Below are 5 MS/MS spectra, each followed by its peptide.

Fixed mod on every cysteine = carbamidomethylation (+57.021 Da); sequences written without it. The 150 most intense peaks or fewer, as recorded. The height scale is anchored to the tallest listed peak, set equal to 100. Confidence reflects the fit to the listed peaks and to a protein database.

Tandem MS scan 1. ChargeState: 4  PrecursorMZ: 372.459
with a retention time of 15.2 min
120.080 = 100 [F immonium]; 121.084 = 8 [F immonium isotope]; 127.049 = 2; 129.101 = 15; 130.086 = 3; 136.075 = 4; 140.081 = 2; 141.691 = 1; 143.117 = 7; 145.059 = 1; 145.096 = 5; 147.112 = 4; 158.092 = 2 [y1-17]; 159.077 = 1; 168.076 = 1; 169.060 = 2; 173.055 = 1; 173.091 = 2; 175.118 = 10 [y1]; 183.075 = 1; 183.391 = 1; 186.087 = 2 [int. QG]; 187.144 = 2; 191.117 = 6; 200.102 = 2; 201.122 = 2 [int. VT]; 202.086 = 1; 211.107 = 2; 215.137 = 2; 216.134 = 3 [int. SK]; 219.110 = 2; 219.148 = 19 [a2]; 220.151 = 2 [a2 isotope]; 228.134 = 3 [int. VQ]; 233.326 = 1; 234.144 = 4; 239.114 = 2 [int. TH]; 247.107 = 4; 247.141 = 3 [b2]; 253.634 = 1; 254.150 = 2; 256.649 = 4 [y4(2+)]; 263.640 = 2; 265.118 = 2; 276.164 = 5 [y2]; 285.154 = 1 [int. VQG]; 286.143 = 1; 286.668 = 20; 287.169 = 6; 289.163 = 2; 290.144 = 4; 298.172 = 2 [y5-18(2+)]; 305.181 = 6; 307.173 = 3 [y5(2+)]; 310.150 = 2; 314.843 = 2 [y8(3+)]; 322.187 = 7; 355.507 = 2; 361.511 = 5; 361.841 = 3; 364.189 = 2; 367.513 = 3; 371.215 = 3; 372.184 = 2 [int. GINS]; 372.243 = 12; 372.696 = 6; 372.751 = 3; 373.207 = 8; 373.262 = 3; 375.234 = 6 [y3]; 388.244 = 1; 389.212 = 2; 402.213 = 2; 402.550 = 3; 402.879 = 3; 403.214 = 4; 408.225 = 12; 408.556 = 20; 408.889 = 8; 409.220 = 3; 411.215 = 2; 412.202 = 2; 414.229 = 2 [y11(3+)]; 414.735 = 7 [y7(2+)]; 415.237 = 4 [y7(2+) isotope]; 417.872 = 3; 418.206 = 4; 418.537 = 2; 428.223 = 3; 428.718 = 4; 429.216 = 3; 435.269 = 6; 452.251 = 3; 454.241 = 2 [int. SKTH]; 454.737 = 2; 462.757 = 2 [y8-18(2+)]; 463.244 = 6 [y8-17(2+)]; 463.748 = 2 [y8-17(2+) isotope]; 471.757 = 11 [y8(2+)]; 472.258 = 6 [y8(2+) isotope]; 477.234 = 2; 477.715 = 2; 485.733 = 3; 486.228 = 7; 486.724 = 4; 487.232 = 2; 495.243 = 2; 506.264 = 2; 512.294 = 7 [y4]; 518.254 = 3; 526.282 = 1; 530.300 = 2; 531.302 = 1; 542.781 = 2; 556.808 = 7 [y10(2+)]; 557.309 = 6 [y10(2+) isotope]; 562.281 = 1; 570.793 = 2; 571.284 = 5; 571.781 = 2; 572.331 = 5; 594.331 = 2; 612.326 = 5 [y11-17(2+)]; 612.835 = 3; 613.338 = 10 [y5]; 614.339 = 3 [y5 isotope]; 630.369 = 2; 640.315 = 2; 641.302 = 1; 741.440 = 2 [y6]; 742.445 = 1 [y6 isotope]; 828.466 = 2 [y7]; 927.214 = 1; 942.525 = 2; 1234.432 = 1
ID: FVQGINSKTHVTR
Conf.: 0.99
Stretches of unproven order: F1-V2, G4-I5

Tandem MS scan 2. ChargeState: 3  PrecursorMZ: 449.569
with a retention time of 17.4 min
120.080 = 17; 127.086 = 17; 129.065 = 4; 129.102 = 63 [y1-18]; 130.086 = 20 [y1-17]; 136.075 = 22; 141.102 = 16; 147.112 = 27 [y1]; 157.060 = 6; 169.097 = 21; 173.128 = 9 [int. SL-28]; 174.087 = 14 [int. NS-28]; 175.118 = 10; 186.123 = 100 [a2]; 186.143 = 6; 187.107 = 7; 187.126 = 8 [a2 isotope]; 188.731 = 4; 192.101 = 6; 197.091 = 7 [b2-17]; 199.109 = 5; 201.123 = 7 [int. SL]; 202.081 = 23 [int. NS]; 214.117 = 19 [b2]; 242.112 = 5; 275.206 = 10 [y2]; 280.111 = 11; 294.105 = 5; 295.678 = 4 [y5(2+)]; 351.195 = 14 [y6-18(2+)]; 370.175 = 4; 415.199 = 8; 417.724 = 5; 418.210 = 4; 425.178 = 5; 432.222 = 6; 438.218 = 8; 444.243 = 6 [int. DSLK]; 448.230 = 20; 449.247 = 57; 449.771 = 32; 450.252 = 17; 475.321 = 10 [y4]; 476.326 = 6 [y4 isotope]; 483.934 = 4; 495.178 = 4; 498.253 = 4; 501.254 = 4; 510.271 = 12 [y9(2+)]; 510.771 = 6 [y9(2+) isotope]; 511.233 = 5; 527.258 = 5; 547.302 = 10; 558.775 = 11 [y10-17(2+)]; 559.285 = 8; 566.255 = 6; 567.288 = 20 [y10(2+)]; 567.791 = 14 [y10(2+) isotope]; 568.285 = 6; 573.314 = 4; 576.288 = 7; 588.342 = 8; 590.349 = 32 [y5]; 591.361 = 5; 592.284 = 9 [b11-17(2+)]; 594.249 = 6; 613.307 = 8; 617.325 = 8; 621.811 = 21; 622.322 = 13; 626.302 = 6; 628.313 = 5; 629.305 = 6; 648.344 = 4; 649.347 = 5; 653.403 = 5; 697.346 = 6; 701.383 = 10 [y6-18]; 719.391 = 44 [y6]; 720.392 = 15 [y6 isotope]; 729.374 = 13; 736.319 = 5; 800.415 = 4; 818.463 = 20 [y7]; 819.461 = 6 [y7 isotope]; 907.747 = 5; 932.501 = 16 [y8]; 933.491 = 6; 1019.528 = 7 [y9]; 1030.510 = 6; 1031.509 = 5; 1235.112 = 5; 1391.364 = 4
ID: NVNSNVEDSLKK
Conf.: 0.99
Stretches of unproven order: N1-V2, S9-L10

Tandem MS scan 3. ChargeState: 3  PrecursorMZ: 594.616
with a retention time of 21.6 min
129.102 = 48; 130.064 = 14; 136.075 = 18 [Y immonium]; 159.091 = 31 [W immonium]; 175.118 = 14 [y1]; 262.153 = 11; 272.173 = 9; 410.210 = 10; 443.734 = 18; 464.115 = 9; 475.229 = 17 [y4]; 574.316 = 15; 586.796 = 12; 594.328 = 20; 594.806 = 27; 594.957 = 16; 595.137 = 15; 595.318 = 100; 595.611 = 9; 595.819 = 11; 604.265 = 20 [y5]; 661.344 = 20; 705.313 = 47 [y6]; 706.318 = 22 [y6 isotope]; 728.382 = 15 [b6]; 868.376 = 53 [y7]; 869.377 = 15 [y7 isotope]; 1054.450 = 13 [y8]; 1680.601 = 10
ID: DKKPCVWYTENGER
Conf.: 0.90
Stretches of unproven order: D1-V6, N11-E13

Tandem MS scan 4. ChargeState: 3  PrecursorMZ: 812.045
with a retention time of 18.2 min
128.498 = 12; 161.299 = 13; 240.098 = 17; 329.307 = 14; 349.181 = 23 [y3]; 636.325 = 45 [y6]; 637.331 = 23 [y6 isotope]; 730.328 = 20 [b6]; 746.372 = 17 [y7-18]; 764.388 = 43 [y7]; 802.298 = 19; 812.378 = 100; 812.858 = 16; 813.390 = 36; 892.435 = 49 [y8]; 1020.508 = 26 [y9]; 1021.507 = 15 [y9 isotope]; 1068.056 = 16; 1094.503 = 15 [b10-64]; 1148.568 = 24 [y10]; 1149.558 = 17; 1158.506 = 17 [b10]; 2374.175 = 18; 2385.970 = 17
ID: IAHM[+15.9949]NFGQNEQQQQQSSLSSR
Conf.: 0.90
Stretches of unproven order: I1-F6, G7-E10, S16-L18, S19-R21

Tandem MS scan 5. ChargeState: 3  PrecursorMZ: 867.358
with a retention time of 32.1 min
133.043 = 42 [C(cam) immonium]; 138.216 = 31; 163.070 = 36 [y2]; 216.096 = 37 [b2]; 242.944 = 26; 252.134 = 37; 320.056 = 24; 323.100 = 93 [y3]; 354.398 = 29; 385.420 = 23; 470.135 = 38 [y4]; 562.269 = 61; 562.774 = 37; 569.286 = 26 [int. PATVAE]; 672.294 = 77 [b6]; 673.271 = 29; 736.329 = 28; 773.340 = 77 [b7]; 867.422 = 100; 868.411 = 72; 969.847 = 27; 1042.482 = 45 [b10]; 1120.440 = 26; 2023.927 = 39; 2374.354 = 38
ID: TNQQAETPATVAESQDEGCLM[+15.9949]CSG
Conf.: 0.90
Stretches of unproven order: T1-N2, Q3-E6, P8-T10, V11-L20, S23-G24

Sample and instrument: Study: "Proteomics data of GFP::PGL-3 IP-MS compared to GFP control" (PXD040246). The specimen is from Caenorhabditis elegans. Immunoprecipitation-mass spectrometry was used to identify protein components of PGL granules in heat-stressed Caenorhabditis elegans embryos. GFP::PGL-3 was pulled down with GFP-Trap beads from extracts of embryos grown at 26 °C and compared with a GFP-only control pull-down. Experimental condition: material: embryos; treatment: heat stress (26 °C); extract: GFP-Trap immunoprecipitation. Digest: trypsin. Instrument: Orbitrap Exploris 480, HCD.